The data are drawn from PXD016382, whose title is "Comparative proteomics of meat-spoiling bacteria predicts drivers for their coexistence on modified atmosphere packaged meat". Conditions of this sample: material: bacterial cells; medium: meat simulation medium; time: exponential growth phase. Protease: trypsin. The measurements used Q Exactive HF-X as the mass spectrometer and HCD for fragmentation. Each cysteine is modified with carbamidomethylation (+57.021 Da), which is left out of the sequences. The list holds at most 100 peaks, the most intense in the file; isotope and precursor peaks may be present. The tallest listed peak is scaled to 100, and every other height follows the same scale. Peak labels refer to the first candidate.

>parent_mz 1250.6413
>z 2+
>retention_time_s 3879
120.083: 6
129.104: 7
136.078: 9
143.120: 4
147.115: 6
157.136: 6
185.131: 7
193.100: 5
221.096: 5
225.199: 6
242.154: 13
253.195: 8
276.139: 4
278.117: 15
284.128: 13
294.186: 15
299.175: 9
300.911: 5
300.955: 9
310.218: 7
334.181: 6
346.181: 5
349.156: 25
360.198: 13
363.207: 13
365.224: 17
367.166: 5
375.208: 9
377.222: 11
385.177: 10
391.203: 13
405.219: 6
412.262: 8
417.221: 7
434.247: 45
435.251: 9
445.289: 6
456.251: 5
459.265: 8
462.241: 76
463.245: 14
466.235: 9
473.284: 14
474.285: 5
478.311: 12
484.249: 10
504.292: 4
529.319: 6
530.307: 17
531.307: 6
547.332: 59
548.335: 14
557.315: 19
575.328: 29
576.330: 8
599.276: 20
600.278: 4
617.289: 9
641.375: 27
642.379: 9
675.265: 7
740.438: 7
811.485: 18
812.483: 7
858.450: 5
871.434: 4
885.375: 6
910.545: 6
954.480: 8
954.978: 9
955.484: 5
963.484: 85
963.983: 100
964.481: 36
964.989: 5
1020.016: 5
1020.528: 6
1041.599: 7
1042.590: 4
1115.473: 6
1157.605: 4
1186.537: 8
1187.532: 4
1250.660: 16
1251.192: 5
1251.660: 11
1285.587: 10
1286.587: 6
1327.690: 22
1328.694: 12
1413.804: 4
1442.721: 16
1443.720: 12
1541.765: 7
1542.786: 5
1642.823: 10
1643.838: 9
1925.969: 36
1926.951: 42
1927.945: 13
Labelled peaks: imm. F at 120.083, y1-H2O at 129.104, imm. Y at 136.078, y1 at 147.115, a2 at 157.136, b2 at 185.131, int GY-CO at 193.100, int GY at 221.096, b3 at 242.154, int GYG at 278.117, int PGE at 284.128, y2 at 294.186, int IGY at 334.181, y3 at 365.224, a4 at 377.222, int PGET at 385.177, int IGYG at 391.203, b4 at 405.219, a5 at 434.247, a5 iso1 at 435.251, b5 at 462.241, b5 iso1 at 463.245, y4 at 478.311, int PGETV at 484.249, a6 at 547.332, a6 iso1 at 548.335, b6-H2O at 557.315, b6 at 575.328, b6 iso1 at 576.330, int PGETVD at 599.276, int PGETVD iso1 at 600.278, y5 at 641.375, y5 iso1 at 642.379, y6 at 740.438, y7 at 811.485, y7 iso1 at 812.483, b9 at 858.450, y8 at 910.545, y18-H2O^2 at 954.480, y18-H2O^2 iso1 at 954.978, y18-H2O^2 iso2 at 955.484, y18^2 at 963.484, y18^2 iso1 at 963.983, y18^2 iso2 at 964.481, y18^2 iso3 at 964.989, y19^2 at 1020.016, y9 at 1041.599, y12 at 1327.690, y12 iso1 at 1328.694, y13 at 1442.721, y13 iso1 at 1443.720, y15 at 1642.823, y15 iso1 at 1643.838, y18 at 1925.969
What it could be:
1. AIGYGIPGETVDGNDMVAVYLAFK (0.99)
Modifications: none
Calculated monoisotopic mass: 2499.2356 Da
Mass error: +13.0 ppm
Bonds covered: 17 of 23